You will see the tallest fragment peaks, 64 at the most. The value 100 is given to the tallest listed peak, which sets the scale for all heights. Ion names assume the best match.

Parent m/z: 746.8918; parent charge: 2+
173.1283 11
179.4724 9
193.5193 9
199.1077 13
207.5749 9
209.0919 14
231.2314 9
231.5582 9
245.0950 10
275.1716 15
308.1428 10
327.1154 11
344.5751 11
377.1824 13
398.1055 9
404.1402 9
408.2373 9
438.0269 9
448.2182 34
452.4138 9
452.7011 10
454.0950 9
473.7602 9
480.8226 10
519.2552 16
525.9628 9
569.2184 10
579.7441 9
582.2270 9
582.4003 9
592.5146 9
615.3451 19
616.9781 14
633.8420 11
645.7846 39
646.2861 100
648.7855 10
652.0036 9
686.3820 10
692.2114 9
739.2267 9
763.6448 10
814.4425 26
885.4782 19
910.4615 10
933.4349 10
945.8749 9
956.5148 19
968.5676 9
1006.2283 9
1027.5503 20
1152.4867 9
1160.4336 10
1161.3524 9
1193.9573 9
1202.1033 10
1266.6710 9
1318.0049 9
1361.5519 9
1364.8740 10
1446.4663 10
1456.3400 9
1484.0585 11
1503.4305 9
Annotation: 448.2182: b(5)-H2O; 814.4425: y(10); 1027.5503: y(13); 956.5148: y(12); 885.4782: y(11); 615.3451: y(7); 519.2552: b(6)-H2O; 275.1716: y(3); 209.0919: b(2)-H2O; 377.1824: b(4)-H2O; 199.1077: a(2); 633.8420: y(16)++; 686.3820: y(8); 1266.6710: y(16)
Ranked matches:
1. EPPAAAAAGAAPTAAAGK: strong, 90%
Modifications: none
Chemical formula: C64H105N19O22
Theoretical neutral mass: 1491.7682 Da
Error: +0.6 ppm
Explained intensity: 28%
Bond coverage: 8 of 17
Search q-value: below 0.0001
Taxon: Chlamydomonas reinhardtii
Precursor neutral mass: 1491.769 Da
Order taken from the database: E1-P2, P3-A5, G9-A10, P12-A15, A16-K18

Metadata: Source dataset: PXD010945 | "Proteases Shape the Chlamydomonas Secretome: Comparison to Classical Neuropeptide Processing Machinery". Sample source (organism): Chlamydomonas reinhardtii. Experimental condition: material: soluble secretome of mating gametes; extract: SDS-PAGE gel slice, tryptic digest. Digestion enzyme: trypsin. The experiment used Orbitrap Fusion as its mass spectrometer.